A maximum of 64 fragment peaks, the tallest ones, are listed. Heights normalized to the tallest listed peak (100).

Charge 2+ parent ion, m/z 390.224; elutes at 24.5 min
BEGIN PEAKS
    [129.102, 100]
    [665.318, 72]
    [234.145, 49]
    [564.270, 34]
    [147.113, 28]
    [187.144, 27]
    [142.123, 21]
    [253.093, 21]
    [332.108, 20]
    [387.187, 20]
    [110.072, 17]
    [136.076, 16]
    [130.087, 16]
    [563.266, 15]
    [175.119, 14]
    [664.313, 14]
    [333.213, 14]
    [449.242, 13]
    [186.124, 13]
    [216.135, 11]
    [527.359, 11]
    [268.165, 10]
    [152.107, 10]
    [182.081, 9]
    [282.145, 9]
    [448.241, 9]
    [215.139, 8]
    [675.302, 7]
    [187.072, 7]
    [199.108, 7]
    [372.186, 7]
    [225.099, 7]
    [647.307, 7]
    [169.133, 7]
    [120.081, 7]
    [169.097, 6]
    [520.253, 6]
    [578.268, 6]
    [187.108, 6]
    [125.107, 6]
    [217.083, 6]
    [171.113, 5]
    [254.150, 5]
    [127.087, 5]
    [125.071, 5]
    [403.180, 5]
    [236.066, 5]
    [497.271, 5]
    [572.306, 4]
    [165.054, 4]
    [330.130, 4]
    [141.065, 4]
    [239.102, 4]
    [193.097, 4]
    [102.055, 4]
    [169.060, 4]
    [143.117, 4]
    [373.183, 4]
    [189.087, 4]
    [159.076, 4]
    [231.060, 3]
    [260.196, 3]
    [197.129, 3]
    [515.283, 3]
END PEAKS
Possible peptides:
1. DHPAVIK (80%)
2. other (20%)
Neutral mass: 778.433 Da
Peak identities: 147.11 is y1, 260.20 is y2, 527.36 is y5, 253.09 is b2, 520.25 is b5, 129.10 is y1-H2O, 130.09 is y1-NH3, 225.10 is a2, 110.07 is H immonium

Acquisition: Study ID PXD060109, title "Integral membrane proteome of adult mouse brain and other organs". The sample derives from Mus musculus. Protease: trypsin.